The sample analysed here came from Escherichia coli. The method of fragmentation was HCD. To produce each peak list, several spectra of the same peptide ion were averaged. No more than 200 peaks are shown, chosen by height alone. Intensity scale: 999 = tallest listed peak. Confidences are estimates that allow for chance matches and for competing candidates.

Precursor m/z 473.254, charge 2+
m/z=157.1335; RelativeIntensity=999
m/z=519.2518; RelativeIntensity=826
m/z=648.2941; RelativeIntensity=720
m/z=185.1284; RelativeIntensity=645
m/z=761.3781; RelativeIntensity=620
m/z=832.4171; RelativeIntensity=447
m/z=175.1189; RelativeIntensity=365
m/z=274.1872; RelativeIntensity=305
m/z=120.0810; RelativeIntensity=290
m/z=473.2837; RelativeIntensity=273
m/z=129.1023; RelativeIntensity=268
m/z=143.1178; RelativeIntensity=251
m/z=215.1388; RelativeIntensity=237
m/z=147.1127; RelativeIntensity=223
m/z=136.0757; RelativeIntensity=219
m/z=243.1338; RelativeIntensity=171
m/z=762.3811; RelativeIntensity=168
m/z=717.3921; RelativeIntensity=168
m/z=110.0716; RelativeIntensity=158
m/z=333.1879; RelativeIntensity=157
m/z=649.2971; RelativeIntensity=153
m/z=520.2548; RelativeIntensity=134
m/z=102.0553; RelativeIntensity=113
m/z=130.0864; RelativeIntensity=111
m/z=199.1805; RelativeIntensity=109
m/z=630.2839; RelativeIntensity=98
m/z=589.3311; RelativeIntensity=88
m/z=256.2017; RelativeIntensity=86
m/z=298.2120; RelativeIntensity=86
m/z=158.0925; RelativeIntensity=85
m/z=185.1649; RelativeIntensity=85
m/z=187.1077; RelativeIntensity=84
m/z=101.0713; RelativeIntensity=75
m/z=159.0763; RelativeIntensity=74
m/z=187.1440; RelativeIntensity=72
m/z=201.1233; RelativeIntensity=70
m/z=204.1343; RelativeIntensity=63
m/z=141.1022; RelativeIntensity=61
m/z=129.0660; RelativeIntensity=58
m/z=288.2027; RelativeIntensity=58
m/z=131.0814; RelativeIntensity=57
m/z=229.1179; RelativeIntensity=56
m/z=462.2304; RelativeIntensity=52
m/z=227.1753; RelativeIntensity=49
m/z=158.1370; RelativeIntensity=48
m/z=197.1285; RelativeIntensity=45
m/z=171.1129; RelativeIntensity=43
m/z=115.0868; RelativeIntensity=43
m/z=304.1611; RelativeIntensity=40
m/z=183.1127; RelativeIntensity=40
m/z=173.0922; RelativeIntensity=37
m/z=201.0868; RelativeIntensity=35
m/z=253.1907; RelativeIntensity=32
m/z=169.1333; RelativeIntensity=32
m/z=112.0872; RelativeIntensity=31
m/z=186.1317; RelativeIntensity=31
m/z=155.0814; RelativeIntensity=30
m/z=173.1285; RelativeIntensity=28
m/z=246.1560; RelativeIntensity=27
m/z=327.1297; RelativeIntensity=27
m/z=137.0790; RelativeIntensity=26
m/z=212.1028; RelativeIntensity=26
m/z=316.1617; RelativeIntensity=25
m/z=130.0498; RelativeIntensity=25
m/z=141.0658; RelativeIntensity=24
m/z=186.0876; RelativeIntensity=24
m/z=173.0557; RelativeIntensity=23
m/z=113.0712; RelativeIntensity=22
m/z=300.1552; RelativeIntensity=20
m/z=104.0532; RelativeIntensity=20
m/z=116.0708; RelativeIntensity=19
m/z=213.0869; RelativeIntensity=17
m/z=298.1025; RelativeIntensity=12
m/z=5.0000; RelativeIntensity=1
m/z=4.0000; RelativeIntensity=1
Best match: ALLEGESAR
P(correct): 99%
Chemical formula: C39H68N12O15
Monoisotopic mass: 944.4927 Da
Share of listed intensity explained: 59%
Taxon: Escherichia coli
Annotated peaks: imm E at 102.0553, imm R-NH3 at 112.0872, int SA-CO at 131.0814, int SA-H2O at 141.0658, a2+ at 157.1335, y1-NH3+ at 158.0925, a2+ isotope at 158.1370, int SA at 159.0763, y1+ at 175.1189, b2+ at 185.1284, b2+ isotope at 186.1317, int LL-CO at 199.1805, int LE-CO at 215.1388, int LL at 227.1753, int LE at 243.1338, y2+ at 246.1560, b3+ at 298.2120, int LEG at 300.1552, y3-NH3+ at 316.1617, y3+ at 333.1879, y4+ at 462.2304, y5+ at 519.2518, y5+ isotope at 520.2548, y6-H2O+ at 630.2839, y6+ at 648.2941, y6+ isotope at 649.2971, y7+ at 761.3781, y7+ isotope at 762.3811